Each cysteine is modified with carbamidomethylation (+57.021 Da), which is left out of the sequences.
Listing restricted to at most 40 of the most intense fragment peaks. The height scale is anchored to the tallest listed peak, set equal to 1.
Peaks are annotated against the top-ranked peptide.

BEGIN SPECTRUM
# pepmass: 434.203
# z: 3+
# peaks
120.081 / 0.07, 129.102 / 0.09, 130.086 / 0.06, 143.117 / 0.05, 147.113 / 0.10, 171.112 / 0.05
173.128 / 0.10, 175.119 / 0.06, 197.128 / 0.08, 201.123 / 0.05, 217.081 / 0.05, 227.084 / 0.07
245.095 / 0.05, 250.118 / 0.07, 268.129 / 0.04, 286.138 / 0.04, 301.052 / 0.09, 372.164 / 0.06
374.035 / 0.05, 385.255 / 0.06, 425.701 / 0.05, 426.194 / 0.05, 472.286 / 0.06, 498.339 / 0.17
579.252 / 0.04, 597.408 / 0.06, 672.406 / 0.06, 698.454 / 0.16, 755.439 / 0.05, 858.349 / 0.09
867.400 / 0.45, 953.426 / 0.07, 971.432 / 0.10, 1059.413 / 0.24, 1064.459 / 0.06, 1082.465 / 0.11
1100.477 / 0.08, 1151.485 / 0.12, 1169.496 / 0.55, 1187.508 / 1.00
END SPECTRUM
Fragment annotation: 1187.508: y11 | 1169.496: y11-H2O | 1082.465: y10-H2O | 971.432: y9 | 173.128: a2 | 147.113: y1 | 129.102: y1-H2O | 858.349: y8 | 1100.477: y10 | 953.426: y9-H2O | 227.084: y4-NH3++ | 130.086: y1-NH3 | 372.164: y7++ | 217.081: int. SE | 201.123: b2
Proposed sequence: LSEIDVSSEGVK with a calcium ion in place of two protons (+37.947 Da); the site is not settled
Match probability: 0.90
From protein: EF-hand domain-containing protein D2 (EFHD2, Q96C19)
Species: Homo sapiens
Neutral mass: 1299.587 Da

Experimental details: This sample is of Homo sapiens origin. The sample: strain: Jurkat T cells with Raji B cells; material: cell lysate; extract: Strep-Tactin affinity purification of PD-1 complexes. Cleavage enzyme: trypsin. The measurements were made on Orbitrap Fusion Lumos. Fragments with a clear isotope pattern were recalculated as singly charged ions.